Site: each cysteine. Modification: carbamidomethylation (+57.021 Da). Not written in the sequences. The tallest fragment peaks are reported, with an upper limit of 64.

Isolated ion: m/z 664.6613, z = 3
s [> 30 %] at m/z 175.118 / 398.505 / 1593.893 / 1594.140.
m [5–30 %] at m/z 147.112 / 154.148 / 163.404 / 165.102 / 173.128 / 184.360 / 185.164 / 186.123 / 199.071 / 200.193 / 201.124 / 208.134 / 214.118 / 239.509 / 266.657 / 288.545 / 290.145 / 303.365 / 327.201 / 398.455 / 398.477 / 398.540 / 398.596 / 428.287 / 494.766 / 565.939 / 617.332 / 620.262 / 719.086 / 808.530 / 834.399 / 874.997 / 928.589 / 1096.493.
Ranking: {"NVLNDQIVFDTIQSDDR": 0.90}
Modified residues: none
Monoisotopic mass: 1990.9596 Da
Precursor error: +1.2 ppm
Cleavages seen: 7 of 16
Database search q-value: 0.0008
Precursor neutral mass: 1990.962 Da
Order not shown by the fragments: N1-V2, N4-V8, F9-D10, T11-I12, Q13-D15
Labelled peaks: 175.118 = y1, 186.123 = a2, 214.118 = b2, 290.145 = y2, 327.201 = b3, 620.262 = y5, 834.399 = y7, 1096.493 = y9

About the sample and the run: Material from Schistosoma mansoni was analysed. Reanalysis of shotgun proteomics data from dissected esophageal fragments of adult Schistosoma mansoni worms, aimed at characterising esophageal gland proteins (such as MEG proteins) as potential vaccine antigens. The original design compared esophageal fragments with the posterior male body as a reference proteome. Sample details: material: esophageal fragment of adult worm; time: adult, 45 days after mouse infection. Proteins were subjected to digestion with trypsin. Instrument | Q Exactive HF.